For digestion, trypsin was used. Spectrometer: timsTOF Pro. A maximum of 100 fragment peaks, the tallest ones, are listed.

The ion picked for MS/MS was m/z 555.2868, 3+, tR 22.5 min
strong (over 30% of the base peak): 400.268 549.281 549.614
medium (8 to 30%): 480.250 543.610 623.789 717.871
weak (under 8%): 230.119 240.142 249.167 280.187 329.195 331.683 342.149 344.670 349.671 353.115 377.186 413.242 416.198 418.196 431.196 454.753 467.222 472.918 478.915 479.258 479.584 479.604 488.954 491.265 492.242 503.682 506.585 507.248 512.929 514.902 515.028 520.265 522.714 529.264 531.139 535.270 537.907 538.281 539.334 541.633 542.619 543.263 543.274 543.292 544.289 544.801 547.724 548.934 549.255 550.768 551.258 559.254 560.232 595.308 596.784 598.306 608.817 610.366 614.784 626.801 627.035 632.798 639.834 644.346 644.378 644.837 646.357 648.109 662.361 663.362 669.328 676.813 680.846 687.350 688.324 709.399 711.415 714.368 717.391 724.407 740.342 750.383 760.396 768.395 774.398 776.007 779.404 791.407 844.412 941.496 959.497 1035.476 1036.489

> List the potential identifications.
QTFAEKPAEFDPRK
Est. probability: 99%
Close rivals: none

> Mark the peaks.
331.683 y5²⁺; 344.670 b6-NH3²⁺; 377.186 b3; 400.268 y3; 431.196 b4-NH3; 478.915 y12³⁺; 480.250 y8²⁺; 544.289 y9²⁺; 549.281 p-H2O³⁺; 549.614 p-NH3³⁺; 559.254 b5-H2O; 560.232 b5-NH3; 608.817 y10²⁺; 623.789 b11-H2O²⁺; 632.798 b11²⁺; 644.346 y11²⁺; 662.361 y5; 687.350 b6-H2O; 688.324 b6-NH3; 717.871 y12²⁺; 768.395 y13²⁺; 791.407 y6; 941.496 y8-H2O; 959.497 y8